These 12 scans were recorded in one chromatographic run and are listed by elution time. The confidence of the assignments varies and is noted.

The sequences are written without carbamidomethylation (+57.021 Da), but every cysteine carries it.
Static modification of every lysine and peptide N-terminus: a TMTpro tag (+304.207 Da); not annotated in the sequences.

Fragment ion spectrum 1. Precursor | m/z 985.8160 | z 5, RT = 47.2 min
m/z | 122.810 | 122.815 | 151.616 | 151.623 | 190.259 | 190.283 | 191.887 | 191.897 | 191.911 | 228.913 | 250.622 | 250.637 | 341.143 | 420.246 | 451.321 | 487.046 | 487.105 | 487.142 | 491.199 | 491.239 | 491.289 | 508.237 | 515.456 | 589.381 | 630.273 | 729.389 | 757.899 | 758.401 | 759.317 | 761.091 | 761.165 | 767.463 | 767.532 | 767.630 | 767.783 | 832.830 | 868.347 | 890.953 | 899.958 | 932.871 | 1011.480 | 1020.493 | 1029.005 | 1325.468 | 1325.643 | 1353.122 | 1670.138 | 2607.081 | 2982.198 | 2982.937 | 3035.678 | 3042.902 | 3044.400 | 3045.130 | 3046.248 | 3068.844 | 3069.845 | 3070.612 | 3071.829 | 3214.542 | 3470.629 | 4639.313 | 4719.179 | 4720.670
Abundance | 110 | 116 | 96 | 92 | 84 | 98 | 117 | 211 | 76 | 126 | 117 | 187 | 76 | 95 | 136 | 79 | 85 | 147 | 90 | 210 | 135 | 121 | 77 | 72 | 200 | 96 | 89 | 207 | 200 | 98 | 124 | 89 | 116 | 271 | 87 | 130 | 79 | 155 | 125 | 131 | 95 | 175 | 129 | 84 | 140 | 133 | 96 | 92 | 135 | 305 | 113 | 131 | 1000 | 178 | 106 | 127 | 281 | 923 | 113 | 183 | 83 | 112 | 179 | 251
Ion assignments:
  451.321 y1 +K
  729.389 y10++
  757.899 y11++ +G
  420.246 b1 +D
  508.237 b6++
  630.273 b8++ +ED
  759.317 b10++ +EE
  832.830 b11++ +M(+15.99)
  868.347 b12++ +A
  932.871 b13++ +E
  899.958 y14-H3PO4++
  1029.005 y16-H3PO4++
Putative peptide: DLHDDDEDEEM(+15.99)AETADGDSM(+15.99)NVEESS(+79.97)QGSTTSDHLQHK [uncertain, 45%]; or DLHDDDEDEEM(+15.99)AETADGDSM(+15.99)NVEES(+79.97)SQGSTTSDHLQHK [uncertain, 40%]
Too few site-determining ions to place the modification firmly.
Observed mass: 4924.044 Da

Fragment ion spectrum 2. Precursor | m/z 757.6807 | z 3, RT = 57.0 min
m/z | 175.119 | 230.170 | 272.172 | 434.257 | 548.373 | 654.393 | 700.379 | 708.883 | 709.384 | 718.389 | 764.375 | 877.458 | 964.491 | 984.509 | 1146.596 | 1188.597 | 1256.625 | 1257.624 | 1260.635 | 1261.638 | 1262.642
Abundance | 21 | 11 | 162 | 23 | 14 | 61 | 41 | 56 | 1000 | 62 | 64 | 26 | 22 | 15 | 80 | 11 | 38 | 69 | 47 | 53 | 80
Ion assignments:
  548.373 y2 +PK
  434.257 b1 +E
Putative peptide: EM(+15.99)LASDDEEESS(+79.97)PK [outside chance, 35%]; or EM(+15.99)LASDDEEES(+79.97)SPK [outside chance, 15%]; or EM(+15.99)LAS(+79.97)DDEEESSPK [outside chance, 10%]
Too few site-determining ions to place the modification firmly.
Observed mass: 2270.020 Da

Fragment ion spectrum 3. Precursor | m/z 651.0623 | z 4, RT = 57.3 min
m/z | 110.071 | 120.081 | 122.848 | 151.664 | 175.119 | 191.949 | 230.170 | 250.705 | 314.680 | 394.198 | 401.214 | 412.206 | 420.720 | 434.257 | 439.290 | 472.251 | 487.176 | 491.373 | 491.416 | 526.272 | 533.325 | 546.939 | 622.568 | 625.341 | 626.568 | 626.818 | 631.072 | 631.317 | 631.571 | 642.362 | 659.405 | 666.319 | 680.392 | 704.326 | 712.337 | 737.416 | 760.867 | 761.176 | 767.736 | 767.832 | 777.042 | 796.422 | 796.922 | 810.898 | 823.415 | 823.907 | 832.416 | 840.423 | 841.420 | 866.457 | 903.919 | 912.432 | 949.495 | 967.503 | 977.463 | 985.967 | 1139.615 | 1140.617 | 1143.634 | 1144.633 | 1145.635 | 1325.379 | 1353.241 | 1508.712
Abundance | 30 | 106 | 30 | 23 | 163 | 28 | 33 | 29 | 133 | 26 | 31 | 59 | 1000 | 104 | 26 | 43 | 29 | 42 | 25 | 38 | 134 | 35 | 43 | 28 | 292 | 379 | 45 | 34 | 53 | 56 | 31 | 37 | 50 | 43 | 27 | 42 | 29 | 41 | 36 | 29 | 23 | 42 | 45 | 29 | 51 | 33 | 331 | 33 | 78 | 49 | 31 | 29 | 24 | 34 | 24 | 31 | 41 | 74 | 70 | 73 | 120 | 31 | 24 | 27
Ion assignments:
  175.119 y1 +R
  401.214 y3 +PE
  472.251 y4 +A
  314.680 y5++ +R
  420.720 y7++ +PD
  434.257 b1 +E
  533.325 b2 +V
  680.392 b3 +F
  737.416 b4 +G
  866.457 b5 +E
  967.503 b6 +T
  412.206 y7-NH3++
  712.337 y12-H3PO4++
  912.432 y16-H3PO4++
  985.967 y17-H3PO4++
  949.495 b6-H2O
  832.416 b12-H3PO4++
  626.568 precursor-H3PO4++++
  666.319 int. PDRAPE
  120.081 immonium F
  626.818 precursor-H3PO4++++ 13C
Putative peptide: EVFGETLNES(+79.97)RDPDRAPER [secure, 98%]
Monoisotopic mass: 2600.2193 Da; Precursor mass error: +0.3 ppm; Organism: Mus musculus; Observed mass: 2600.220 Da

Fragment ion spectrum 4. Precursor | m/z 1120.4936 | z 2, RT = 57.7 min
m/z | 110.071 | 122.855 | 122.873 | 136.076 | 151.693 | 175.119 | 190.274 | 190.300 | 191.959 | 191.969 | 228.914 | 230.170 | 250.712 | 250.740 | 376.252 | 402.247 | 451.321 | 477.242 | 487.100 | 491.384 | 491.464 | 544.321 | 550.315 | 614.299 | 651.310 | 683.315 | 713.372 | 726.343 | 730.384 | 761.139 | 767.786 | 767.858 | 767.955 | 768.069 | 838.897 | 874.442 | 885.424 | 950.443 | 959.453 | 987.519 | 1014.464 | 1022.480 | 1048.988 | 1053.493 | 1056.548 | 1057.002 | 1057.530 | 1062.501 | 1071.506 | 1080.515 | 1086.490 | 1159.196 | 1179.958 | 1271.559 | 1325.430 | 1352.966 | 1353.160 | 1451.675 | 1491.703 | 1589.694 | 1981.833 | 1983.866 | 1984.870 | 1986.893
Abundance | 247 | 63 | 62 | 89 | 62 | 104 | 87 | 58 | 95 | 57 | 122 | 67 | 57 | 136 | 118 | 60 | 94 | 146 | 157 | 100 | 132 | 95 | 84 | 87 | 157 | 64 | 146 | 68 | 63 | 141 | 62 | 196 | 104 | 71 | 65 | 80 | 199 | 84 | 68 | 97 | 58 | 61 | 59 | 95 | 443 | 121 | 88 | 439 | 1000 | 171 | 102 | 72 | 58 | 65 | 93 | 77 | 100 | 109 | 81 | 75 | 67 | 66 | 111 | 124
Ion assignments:
  175.119 y1 +R
  402.247 y4 +GLG
  544.321 y6 +AA
  730.384 y8 +GE
  874.442 y10 +GS
  987.519 y11 +L
  1589.694 y17
  376.252 b1 +A
  651.310 b3 +CD
  1056.548 y12-H2O
  1057.530 y12-NH3
  1491.703 y17-H3PO4
  1071.506 precursor-H3PO4++
Putative peptide: ACDS(+79.97)SSSSSLGSGEAAGLGR [outside chance, 25%]; or ACDSSS(+79.97)SSSLGSGEAAGLGR [outside chance, 20%]; or ACDSS(+79.97)SSSSLGSGEAAGLGR [outside chance, 15%]; or ACDSSSS(+79.97)SSLGSGEAAGLGR [outside chance, 10%]
Too few site-determining ions to place the modification firmly.
Observed mass: 2238.973 Da

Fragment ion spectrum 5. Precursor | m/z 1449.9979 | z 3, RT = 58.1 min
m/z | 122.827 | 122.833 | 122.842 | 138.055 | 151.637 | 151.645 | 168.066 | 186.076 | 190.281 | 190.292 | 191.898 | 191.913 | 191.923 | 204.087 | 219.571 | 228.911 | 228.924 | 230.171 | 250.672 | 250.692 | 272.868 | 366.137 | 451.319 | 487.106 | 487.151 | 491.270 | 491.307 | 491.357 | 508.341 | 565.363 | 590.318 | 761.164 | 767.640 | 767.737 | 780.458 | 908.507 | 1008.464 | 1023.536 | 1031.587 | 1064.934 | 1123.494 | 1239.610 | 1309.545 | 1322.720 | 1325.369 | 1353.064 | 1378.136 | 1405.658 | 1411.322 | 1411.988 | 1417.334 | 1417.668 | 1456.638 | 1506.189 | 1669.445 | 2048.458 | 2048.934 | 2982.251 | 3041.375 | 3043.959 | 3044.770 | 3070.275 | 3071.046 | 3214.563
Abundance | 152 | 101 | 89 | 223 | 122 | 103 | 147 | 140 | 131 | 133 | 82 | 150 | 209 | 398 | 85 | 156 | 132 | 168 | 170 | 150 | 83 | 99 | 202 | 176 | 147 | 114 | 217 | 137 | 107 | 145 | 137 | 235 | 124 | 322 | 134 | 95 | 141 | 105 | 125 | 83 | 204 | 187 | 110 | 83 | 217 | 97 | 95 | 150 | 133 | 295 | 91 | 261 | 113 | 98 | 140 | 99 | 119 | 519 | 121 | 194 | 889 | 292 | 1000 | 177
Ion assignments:
  451.319 y1 +K
  565.363 y2 +N
  780.458 y4 +SQ
  908.507 y5 +Q
  1023.536 y6 +D
  1239.610 y8 +SE
  1008.464 b6
  1123.494 b7 +D
  1309.545 b9 +AD
  1456.638 b21-H3PO4++
  1506.189 b22-H3PO4++
  1417.334 precursor-H3PO4+++
  1417.668 precursor-H3PO4+++ 13C
Putative peptide: EQAEMDDADNS(+79.97)EKSVNEENGEVSEDQSQNK [uncertain, 50%]; or EQAEMDDADNSEKS(+79.97)VNEENGEVSEDQSQNK [uncertain, 40%]
Too few site-determining ions to place the modification firmly.
Observed mass: 4346.972 Da

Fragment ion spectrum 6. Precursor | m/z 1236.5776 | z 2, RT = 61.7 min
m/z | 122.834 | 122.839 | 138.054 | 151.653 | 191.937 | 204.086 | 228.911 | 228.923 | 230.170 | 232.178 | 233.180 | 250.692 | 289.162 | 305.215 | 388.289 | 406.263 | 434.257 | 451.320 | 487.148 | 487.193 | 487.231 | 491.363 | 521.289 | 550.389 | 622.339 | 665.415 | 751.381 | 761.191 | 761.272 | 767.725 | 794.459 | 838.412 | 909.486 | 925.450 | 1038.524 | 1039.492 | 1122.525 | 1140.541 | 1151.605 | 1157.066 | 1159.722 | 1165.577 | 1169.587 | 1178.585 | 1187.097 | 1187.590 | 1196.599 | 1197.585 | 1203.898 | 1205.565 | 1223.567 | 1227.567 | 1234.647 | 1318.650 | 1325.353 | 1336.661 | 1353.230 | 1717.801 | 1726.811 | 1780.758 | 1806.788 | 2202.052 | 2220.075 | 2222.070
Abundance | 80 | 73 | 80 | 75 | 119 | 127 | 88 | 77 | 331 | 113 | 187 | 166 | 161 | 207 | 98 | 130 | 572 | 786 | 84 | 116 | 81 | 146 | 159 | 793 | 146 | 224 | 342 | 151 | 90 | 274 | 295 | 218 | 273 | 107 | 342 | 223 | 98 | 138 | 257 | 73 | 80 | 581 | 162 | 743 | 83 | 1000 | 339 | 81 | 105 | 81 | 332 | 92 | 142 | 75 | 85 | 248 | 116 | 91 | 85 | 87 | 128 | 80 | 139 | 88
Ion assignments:
  451.320 y1 +K
  550.389 y2 +V
  665.415 y3 +D
  794.459 y4 +E
  909.486 y5 +D
  1038.524 y6 +E
  1151.605 y7 +I
  434.257 b1 +E
  521.289 b2 +S
  622.339 b3 +T
  751.381 b4 +E
  838.412 b5 +S
  925.450 b6 +S
  1039.492 b7 +N
  1140.541 b8 +T
  1234.647 y8-H3PO4
  1122.525 b8-H2O
  1223.567 b9-H3PO4
  1336.661 b10-H3PO4
  406.263 a1
  1187.590 precursor-H3PO4++
  1227.567 precursor-H2O++
  305.215 tag ion
Putative peptide: ESTESSNTT(+79.97)IEDEDVK [secure, 98%]
Monoisotopic mass: 2471.1449 Da; Precursor mass error: -1.7 ppm; Organism: Mus musculus; Observed mass: 2471.141 Da

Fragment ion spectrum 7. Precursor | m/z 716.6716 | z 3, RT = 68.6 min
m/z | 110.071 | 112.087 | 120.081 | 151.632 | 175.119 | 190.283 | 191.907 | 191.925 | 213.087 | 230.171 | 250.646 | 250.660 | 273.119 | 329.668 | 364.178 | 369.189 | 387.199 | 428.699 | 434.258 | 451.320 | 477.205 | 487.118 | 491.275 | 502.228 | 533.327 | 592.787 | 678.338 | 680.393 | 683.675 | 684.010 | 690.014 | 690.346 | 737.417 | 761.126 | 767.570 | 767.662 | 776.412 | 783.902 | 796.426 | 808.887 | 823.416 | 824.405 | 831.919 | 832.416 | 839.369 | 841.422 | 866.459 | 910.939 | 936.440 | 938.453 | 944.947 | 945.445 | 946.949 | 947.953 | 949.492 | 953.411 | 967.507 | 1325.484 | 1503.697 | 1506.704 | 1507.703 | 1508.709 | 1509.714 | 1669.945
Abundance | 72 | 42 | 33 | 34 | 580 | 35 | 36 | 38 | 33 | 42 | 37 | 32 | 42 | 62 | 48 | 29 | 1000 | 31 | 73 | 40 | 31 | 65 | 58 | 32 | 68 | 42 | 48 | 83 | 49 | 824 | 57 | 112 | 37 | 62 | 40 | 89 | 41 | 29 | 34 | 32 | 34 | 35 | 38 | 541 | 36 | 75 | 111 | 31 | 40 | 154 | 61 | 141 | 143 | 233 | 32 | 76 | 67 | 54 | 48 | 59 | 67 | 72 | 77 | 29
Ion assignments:
  175.119 y1 +R
  387.199 y3 +PD
  502.228 y4 +D
  329.668 y5++ +R
  434.258 b1 +E
  533.327 b2 +V
  680.393 b3 +F
  737.417 b4 +G
  866.459 b5 +E
  967.507 b6 +T
  273.119 y2-NH3
  369.189 y3-H2O
  364.178 y6-H3PO4++
  428.699 y7-H3PO4++
  592.787 y10-H3PO4++
  808.887 y14-H3PO4++
  949.492 b6-H2O
  832.416 b12-H3PO4++
  938.453 b14-H3PO4++
  684.010 precursor-H3PO4+++
  213.087 int. DP
  112.087 immonium R-NH3
  120.081 immonium F
Putative peptide: EVFGETLNES(+79.97)RDPDR [secure, 99%]
Monoisotopic mass: 2146.9857 Da; Precursor mass error: +3.4 ppm; Organism: Mus musculus; Observed mass: 2146.993 Da

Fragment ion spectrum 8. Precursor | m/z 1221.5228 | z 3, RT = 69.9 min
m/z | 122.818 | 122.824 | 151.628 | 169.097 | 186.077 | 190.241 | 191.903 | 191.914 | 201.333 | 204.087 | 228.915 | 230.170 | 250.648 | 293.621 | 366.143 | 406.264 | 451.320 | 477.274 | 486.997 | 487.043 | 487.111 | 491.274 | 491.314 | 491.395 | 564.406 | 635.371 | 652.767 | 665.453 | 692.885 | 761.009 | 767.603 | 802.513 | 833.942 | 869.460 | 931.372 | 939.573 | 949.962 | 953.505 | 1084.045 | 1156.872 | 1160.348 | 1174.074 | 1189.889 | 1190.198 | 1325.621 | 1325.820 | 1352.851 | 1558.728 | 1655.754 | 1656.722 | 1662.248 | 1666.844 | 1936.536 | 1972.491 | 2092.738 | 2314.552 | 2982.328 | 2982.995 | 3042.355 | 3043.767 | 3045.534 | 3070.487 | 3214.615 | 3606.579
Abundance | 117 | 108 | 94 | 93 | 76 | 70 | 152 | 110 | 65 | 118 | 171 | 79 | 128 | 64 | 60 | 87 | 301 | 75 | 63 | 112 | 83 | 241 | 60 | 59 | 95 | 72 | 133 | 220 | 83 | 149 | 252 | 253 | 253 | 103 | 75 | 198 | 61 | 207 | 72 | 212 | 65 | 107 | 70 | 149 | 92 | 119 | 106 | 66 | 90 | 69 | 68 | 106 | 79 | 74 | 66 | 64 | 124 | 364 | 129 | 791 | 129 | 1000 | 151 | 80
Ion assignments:
  451.320 y1 +K
  564.406 y2 +L
  665.453 y3 +T
  802.513 y4 +H
  939.573 y5 +H
  406.264 b1 +T
  931.372 b5
Putative peptide: TQS(+79.97)DDS(+79.97)GDDDEEPAAPADNSELHHTLK [favoured, 80%]; or TQS(+79.97)DDSGDDDEEPAAPADNS(+79.97)ELHHTLK [outside chance, 10%]
Too few site-determining ions to place the modification firmly.
Organism: Mus musculus; Observed mass: 3661.547 Da

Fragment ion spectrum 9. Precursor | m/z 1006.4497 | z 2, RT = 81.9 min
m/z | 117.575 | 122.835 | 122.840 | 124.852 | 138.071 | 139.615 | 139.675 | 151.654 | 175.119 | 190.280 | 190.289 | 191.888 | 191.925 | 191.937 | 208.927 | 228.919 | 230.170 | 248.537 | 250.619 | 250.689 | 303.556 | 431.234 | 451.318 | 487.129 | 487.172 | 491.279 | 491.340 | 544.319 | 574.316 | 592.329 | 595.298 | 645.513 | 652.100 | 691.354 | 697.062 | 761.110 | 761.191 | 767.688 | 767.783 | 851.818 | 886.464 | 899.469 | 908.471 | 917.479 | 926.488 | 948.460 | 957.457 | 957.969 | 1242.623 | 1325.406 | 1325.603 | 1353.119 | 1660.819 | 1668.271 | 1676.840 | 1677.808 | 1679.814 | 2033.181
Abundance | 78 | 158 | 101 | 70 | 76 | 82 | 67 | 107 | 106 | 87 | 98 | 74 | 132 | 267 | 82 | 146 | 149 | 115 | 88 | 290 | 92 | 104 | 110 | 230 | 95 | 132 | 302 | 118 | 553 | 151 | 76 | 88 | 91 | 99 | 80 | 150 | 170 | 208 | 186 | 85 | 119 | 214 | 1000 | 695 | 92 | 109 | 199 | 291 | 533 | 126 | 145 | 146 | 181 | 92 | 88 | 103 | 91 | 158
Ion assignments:
  175.119 y1 +R
  431.234 y4 +GQA
  544.319 y5 +I
  491.279 b2 +GE
  1242.623 y12-H3PO4
  574.316 b3-H3PO4
  957.457 precursor-H3PO4++
Putative peptide: GET(+79.97)PVNS(+79.97)TMSIGQAR [uncertain, 45%]; or GET(+79.97)PVNSTMS(+79.97)IGQAR [outside chance, 20%]; or GET(+79.97)PVNST(+79.97)MSIGQAR [outside chance, 15%]
Too few site-determining ions to place the modification firmly.
Organism: Mus musculus; Observed mass: 2010.885 Da

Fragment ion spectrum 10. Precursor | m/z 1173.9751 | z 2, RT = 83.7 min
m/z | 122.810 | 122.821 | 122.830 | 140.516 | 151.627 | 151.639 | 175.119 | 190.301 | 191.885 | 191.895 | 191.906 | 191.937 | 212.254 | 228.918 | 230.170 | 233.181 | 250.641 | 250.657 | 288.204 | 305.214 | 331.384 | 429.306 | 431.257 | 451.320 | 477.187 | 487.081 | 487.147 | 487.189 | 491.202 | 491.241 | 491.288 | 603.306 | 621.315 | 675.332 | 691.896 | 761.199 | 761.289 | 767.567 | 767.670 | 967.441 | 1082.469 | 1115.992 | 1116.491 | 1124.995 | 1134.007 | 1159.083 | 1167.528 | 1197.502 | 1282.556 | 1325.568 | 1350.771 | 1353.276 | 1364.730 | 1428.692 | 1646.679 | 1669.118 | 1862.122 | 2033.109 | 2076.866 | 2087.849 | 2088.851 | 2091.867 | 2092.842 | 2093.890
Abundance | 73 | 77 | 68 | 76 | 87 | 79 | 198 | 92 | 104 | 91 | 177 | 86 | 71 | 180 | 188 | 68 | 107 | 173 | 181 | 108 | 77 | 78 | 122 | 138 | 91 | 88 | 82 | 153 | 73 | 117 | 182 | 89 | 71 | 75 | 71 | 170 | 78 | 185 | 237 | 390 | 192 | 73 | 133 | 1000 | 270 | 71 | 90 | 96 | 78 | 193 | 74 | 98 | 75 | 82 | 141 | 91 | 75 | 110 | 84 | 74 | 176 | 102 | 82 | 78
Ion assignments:
  175.119 y1 +R
  288.204 y2 +I
  675.332 y5 +EEE
  967.441 y7 +YE
  1082.469 y8 +D
  1197.502 y9 +D
  1646.679 y13
  431.257 b2-H3PO4
  603.306 b4-H3PO4
  1167.528 b9-H3PO4
  1282.556 b10-H3PO4
  1124.995 precursor-H3PO4++
  305.214 tag ion
Putative peptide: GS(+79.97)GDTSNFDDYEEEEIR [probable, 95%]
Monoisotopic mass: 2345.9498 Da; Precursor mass error: -6.0 ppm; Organism: Mus musculus; Observed mass: 2345.936 Da

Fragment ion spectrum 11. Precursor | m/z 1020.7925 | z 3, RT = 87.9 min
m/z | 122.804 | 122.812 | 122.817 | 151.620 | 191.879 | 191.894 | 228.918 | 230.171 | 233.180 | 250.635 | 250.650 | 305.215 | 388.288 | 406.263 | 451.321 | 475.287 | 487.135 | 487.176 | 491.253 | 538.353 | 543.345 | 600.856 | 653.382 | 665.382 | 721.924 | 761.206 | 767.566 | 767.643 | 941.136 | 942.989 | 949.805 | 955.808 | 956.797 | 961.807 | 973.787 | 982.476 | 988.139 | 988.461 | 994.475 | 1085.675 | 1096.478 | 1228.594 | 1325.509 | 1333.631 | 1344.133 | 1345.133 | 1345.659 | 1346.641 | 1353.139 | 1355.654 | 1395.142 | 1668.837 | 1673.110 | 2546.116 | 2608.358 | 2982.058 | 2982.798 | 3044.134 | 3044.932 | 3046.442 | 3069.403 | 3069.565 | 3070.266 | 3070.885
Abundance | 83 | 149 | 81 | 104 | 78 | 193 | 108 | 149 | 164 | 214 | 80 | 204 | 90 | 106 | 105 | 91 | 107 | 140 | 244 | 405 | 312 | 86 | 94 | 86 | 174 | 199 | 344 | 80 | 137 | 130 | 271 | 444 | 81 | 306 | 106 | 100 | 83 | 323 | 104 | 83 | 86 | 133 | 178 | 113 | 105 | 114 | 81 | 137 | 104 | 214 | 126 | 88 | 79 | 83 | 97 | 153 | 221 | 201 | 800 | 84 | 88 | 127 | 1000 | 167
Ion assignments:
  451.321 y1 +K
  538.353 y2 +S
  653.382 y3 +D
  1085.675 y4 +K
  543.345 y4++
  600.856 y5++ +D
  665.382 y6++ +E
  721.924 y7++ +L
  406.263 b1 +T
  942.989 y11-H3PO4++
  475.287 b2-H3PO4
  988.139 precursor-H3PO4+++
  305.215 tag ion
Putative peptide: TS(+79.97)FDENDS(+79.97)EELEDKDSK [secure, 98%]
Monoisotopic mass: 3059.3719 Da; Precursor mass error: -5.3 ppm; Organism: Mus musculus; Observed mass: 3059.356 Da

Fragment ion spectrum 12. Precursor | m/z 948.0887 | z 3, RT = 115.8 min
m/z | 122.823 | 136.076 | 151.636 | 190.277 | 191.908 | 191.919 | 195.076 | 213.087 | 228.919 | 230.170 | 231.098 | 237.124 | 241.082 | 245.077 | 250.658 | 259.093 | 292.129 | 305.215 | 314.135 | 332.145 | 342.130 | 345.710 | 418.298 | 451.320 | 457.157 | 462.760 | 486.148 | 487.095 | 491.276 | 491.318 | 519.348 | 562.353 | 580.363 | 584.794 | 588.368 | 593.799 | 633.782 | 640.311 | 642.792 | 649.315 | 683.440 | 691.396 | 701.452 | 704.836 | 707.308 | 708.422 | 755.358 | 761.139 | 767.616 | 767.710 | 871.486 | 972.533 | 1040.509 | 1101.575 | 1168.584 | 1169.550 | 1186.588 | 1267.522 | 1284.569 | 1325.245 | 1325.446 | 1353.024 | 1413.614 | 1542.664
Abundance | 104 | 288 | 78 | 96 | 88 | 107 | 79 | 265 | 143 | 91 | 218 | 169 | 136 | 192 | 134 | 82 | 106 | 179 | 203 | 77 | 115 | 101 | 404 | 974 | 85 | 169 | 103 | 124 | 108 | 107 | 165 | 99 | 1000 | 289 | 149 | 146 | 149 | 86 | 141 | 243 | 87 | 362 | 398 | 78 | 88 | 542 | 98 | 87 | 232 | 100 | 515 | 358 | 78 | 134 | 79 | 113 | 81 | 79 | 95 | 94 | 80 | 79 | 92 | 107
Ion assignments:
  451.320 y1 +K
  580.363 y2 +E
  708.422 y3 +Q
  871.486 y4 +Y
  972.533 y5 +T
  1101.575 y6 +E
  418.298 b1 +L
  519.348 b2 +T
  1267.522 b8
  562.353 y2-H2O
  691.396 y3-NH3
  345.710 y3-H2O++
  588.368 b3-H3PO4
  701.452 b4-H3PO4
  1169.550 b8-H3PO4
  1284.569 b9-H3PO4
  1413.614 b10-H3PO4
  1542.664 b11-H3PO4
  213.087 int. ET-H2O
  231.098 int. ET
  241.082 int. EE-H2O
  245.077 int. DE
  259.093 int. EE
  292.129 int. YQ
  314.135 int. TET-H2O
  332.145 int. TET
  136.076 immonium Y
  305.215 tag ion
Putative peptide: LTS(+79.97)IGS(+79.97)DEDEETETYQEK [secure, 99%]
Monoisotopic mass: 2841.2379 Da; Precursor mass error: +2.2 ppm; Observed mass: 2841.244 Da

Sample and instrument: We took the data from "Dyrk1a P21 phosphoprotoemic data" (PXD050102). The sample comes from Mus musculus. The study characterises knock-in mice carrying a human autism-linked Dyrk1a frameshift mutation (I48K) and tests whether early chronic lithium treatment rescues their phenotypes. Whole-brain phospho-proteomes were compared between wild-type and mutant mice, vehicle- or lithium-treated, at postnatal day 21. Only two fraction runs are deposited, so each run likely holds several conditions. Sample details: material: whole brain; time: postnatal day 21; extract: phosphopeptide immunoaffinity enrichment. Peptides were generated by digestion with trypsin. Instrument used: Orbitrap Fusion. Fragmentation used: HCD.